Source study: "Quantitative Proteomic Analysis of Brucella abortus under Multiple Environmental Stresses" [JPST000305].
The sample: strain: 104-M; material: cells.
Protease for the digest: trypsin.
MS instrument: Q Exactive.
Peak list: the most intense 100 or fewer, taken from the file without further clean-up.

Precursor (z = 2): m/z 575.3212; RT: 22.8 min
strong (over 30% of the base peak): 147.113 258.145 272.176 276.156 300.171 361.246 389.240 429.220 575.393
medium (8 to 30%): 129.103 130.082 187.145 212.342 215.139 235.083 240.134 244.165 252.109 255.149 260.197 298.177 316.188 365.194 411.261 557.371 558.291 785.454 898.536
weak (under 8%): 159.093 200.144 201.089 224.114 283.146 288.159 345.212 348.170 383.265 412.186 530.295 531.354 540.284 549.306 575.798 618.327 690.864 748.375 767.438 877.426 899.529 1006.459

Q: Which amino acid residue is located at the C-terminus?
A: Residue: lysine (K).

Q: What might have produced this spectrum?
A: NHIALNAATPK, 0.98

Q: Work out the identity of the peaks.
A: y1 147.113 | b2 252.109 | y1-H2O 129.103 | b2-NH3 235.083 | y2 244.165 | y8 785.454 | y9 898.536 | b3 365.194 | b5 549.306 | a2 224.114 | y8-H2O 767.438 | y3 345.212 | b3-NH3 348.170